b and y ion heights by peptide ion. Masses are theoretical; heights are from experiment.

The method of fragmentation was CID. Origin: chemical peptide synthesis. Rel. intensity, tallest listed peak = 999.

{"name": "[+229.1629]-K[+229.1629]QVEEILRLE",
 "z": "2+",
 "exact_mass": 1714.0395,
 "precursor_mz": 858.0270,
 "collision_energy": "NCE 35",
 "data": [[417.246,40,"y3"],[530.330,40,"y4"],[536.824,280,"b5++"],[587.428,260,"b1"],[593.366,380,"b6++"],[643.414,260,"y5"],[649.908,360,"b7++"],[715.487,120,"b2"],[727.958,899,"b8++"],[772.456,380,"y6"],[784.500,999,"b9++"],[814.555,120,"b3"],[901.499,60,"y7"],[943.598,280,"b4"],[1000.567,80,"y8"],[1072.640,280,"b5"],[1128.626,140,"y9"],[1185.724,120,"b6"],[1298.808,100,"b7"]]}

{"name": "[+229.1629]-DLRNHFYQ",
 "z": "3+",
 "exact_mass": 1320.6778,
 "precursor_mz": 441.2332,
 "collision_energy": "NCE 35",
 "data": [[147.076,110,"y1"],[297.637,27,"y4++"],[307.695,14,"b3++"],[310.140,137,"y2"],[345.197,766,"b1"],[364.716,41,"b4++"],[433.246,342,"b5++"],[457.208,41,"y3"],[458.281,55,"b2"],[489.251,766,"y7++"],[506.780,547,"b6++"],[588.312,999,"b7++"],[594.267,14,"y4"]]}

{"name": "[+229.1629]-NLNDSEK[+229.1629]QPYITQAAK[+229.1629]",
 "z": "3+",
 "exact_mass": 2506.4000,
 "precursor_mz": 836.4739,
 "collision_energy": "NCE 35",
 "data": [[344.213,80,"b1"],[376.276,180,"y1"],[447.313,220,"y2"],[457.297,80,"b2"],[518.350,230,"y3"],[560.832,70,"y8++"],[571.340,60,"b3"],[624.861,10,"y9++"],[630.353,210,"b7++"],[646.409,170,"y4"],[686.367,779,"b4"],[694.383,999,"b8++"],[742.909,100,"b9++"],[747.456,529,"y5"],[773.399,90,"b5"],[803.490,370,"y10++"],[824.441,350,"b10++"],[860.540,210,"y6"],[868.011,110,"y11++"],[880.983,539,"b11++"],[902.442,200,"b6"],[911.527,999,"y12++"],[931.507,210,"b12++"],[969.041,90,"y13++"],[995.536,270,"b13++"],[1023.604,80,"y7"],[1026.062,120,"y14++"],[1031.054,120,"b14++"],[1066.573,160,"b15++"],[1082.604,120,"y15++"],[1120.656,519,"y8"],[1248.715,50,"y9"],[1259.700,40,"b7"],[1387.758,100,"b8"],[1647.874,20,"b10"]]}

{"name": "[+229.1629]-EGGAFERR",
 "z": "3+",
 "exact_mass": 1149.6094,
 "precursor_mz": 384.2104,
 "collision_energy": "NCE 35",
 "data": [[166.114,999,"y2++"],[175.119,571,"y1"],[304.169,238,"y4++"],[331.220,238,"y2"],[339.688,95,"y5++"],[359.213,190,"b1"],[368.198,190,"y6++"],[396.709,571,"y7++"],[416.234,143,"b2"],[460.263,143,"y3"],[473.256,619,"b3"],[488.756,904,"b7++"],[544.293,856,"b4"],[691.361,143,"b5"],[792.411,48,"y7"],[820.404,428,"b6"]]}

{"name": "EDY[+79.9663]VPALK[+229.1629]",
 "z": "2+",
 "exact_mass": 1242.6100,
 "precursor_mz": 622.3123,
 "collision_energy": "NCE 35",
 "data": [[329.228,50,"y4++"],[376.276,170,"y1"],[378.763,10,"y5++"],[488.106,50,"b3"],[489.360,100,"y2"],[560.397,30,"y3"],[587.175,350,"b4"],[657.450,999,"y4"],[755.265,20,"b6"],[756.518,30,"y5"],[868.349,60,"b7"]]}

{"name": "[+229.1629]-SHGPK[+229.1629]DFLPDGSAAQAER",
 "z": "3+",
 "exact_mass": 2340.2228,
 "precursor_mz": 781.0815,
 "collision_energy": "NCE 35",
 "data": [[317.202,50,"b1"],[375.199,10,"y3"],[454.261,80,"b2"],[483.300,100,"b5++"],[501.236,20,"y10++"],[503.257,20,"y4"],[511.283,50,"b3"],[540.814,919,"b6++"],[557.778,10,"y11++"],[574.294,50,"y5"],[608.335,30,"b4"],[614.348,300,"b7++"],[631.312,10,"y12++"],[645.331,40,"y6"],[670.890,999,"b8++"],[688.826,10,"y13++"],[719.416,60,"b9++"],[732.363,70,"y7"],[789.385,390,"y8"],[805.441,20,"b11++"],[848.957,30,"b12++"],[867.455,20,"y14++"],[884.475,50,"b13++"],[904.412,50,"y9"],[915.981,60,"y15++"],[919.994,80,"b14++"],[944.492,210,"y16++"],[965.593,10,"b5"],[984.023,80,"b15++"],[1001.465,460,"y10"],[1013.021,90,"y17++"],[1019.542,40,"b16++"],[1080.620,20,"b6"],[1084.063,220,"b17++"],[1114.549,50,"y11"],[1227.689,10,"b7"],[1261.617,170,"y12"],[1340.773,30,"b8"],[1376.644,10,"y13"]]}

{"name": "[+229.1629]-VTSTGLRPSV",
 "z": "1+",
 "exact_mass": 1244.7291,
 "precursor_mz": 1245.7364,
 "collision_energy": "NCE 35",
 "data": [[430.286,72,"b2"],[458.272,21,"y4"],[517.318,93,"b3"],[571.356,21,"y5"],[618.366,144,"b4"],[628.378,62,"y6"],[675.387,299,"b5"],[729.425,72,"y7"],[788.472,433,"b6"],[816.457,93,"y8"],[917.505,62,"y9"],[944.573,999,"b7"],[1041.625,21,"b8"],[1128.657,258,"b9"]]}

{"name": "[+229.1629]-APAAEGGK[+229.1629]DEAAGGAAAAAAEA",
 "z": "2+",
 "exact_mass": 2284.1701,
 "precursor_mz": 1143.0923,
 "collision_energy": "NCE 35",
 "data": [[398.260,99,"b2"],[432.209,12,"y5"],[469.297,123,"b3"],[503.246,12,"y6"],[540.334,99,"b4"],[574.283,12,"y7"],[645.320,12,"y8"],[669.377,234,"b5"],[702.342,37,"y9"],[726.398,123,"b6"],[728.396,148,"b11++"],[751.886,37,"y15++"],[759.363,111,"y10"],[763.914,148,"b12++"],[780.397,37,"y16++"],[783.420,136,"b7"],[792.425,308,"b13++"],[808.908,49,"y17++"],[820.936,296,"b14++"],[830.400,49,"y11"],[856.454,567,"b15++"],[873.429,37,"y18++"],[891.973,641,"b16++"],[901.437,185,"y12"],[908.947,37,"y19++"],[927.492,518,"b17++"],[944.466,37,"y20++"],[963.010,999,"b18++"],[992.992,123,"y21++"],[998.529,654,"b19++"],[1030.480,136,"y13"],[1098.568,789,"b21++"],[1255.705,37,"b9"],[1384.747,123,"b10"],[1455.784,136,"b11"],[1526.822,111,"b12"],[1559.786,37,"y16"],[1583.843,74,"b13"],[1616.808,173,"y17"],[1640.864,74,"b14"],[1711.901,25,"b15"],[1745.850,25,"y18"],[1782.939,37,"b16"],[1816.887,49,"y19"],[1853.976,25,"b17"],[1887.925,37,"y20"],[1984.977,197,"y21"]]}

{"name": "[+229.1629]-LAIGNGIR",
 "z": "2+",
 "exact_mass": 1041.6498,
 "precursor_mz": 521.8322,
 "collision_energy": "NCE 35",
 "data": [[175.119,310,"y1"],[230.137,559,"y4++"],[288.203,30,"y2"],[315.190,260,"y6++"],[343.254,569,"b1"],[345.224,60,"y3"],[414.291,609,"b2"],[459.267,50,"y4"],[516.289,290,"y5"],[527.375,270,"b3"],[584.397,150,"b4"],[629.373,300,"y6"],[698.440,180,"b5"],[700.410,999,"y7"],[755.461,689,"b6"],[868.545,619,"b7"]]}

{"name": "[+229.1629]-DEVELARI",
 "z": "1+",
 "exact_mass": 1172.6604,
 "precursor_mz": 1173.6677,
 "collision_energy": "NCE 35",
 "data": [[345.197,10,"b1"],[359.240,20,"y3"],[472.324,130,"y4"],[474.240,50,"b2"],[573.308,50,"b3"],[601.367,20,"y5"],[700.435,150,"y6"],[702.351,110,"b4"],[815.435,120,"b5"],[829.478,999,"y7"],[886.472,140,"b6"],[1042.573,220,"b7"]]}

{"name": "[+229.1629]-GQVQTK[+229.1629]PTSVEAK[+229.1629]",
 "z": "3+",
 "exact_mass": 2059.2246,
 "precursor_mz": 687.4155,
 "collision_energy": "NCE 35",
 "data": [[287.192,50,"b1"],[288.681,10,"y3++"],[376.276,110,"y1"],[415.250,110,"b2"],[432.255,10,"y6++"],[447.313,260,"y2"],[480.782,20,"y7++"],[514.319,140,"b3"],[550.845,999,"b6++"],[576.355,210,"y3"],[599.371,70,"b7++"],[642.377,200,"b4"],[649.895,170,"b8++"],[659.411,360,"y8++"],[675.424,260,"y4"],[693.411,90,"b9++"],[709.935,160,"y9++"],[743.425,290,"b5"],[762.456,150,"y5"],[773.964,210,"y10++"],[807.467,430,"b11++"],[823.498,180,"y11++"],[842.985,180,"b12++"],[863.504,80,"y6"],[887.527,80,"y12++"],[960.556,659,"y7"],[1100.683,70,"b6"]]}

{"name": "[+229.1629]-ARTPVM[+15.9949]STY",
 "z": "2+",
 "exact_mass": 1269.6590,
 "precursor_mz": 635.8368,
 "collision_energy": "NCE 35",
 "data": [[283.129,77,"y2"],[377.742,77,"b5++"],[451.260,192,"b6++"],[457.308,38,"b2"],[485.737,77,"y8++"],[494.776,192,"b7++"],[545.300,999,"b8++"],[558.356,77,"b3"],[713.317,77,"y6"],[754.477,115,"b5"],[814.365,77,"y7"],[901.513,115,"b6"],[970.466,38,"y8"],[988.545,38,"b7"]]}